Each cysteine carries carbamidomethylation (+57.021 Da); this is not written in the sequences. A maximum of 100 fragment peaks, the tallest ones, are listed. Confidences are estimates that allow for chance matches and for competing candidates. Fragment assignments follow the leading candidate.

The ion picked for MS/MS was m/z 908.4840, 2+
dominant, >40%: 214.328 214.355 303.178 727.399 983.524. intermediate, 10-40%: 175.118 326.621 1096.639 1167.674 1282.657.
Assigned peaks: 175.118 is y(1) +R; 303.178 is y(2) +Q; 727.399 is y(6); 983.524 is y(8) +QQ; 1282.657 is y(11) +DAI
ID: AVSYLDAIQQPVIDQR
Certainty: very likely
Next best: n/a
Elemental formula: C80H130N22O26 | Mass error: +0.4 ppm | Bonds covered: 5 of 15

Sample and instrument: Taxon: Mycobacterium tuberculosis. The sample: material: cells; medium: Middlebrook 7H9 with OADC; extract: whole-cell lysate, in-gel trypsin digest. The digest was prepared with trypsin. Acquisition instrument: Q Exactive.